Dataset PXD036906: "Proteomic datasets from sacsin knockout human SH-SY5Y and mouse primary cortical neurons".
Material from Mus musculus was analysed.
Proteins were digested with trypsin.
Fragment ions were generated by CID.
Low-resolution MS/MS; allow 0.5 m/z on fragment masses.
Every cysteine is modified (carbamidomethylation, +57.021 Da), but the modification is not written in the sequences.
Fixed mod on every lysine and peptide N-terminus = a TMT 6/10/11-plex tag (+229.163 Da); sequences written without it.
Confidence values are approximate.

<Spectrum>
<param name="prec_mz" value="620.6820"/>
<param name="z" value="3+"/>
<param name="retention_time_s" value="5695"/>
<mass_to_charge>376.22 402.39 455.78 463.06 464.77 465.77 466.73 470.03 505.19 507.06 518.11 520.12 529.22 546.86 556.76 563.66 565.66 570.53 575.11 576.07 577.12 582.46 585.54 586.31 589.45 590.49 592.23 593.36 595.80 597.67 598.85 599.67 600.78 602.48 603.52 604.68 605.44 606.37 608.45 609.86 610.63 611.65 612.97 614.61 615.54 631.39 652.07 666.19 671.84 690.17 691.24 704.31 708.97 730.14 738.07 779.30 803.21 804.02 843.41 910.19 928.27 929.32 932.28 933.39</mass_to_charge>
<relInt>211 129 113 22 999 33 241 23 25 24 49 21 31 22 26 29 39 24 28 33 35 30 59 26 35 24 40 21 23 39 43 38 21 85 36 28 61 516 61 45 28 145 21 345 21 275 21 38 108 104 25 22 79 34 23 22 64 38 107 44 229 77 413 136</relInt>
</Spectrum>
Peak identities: y(4) at 518.11, y(6) at 730.14, y(8) at 928.27, y(8)++ at 464.77, b(3) at 575.11, b(4) at 690.17, b(5) at 803.21, b(6) at 932.28, b(6)++ at 466.73, b(10)++ at 671.84, b(13)++ at 843.41, y(8)-H2O++ at 455.78, b(9)-H2O++ at 606.37, precursor-H2O+++ at 614.61, b(4) iso1 at 691.24, b(5) iso1 at 804.02, y(8) iso1 at 929.32, b(6) iso1 at 933.39
Best match: VFVDLEPTVIDEVR (0.99)
Elemental formula: C82[13C]4H139N18[15N]O26
Calculated monoisotopic mass: 1859.0243 Da
Explained intensity: 62%
Precursor neutral mass: 1859.024 Da
Peptide ends: one end was not made by the enzyme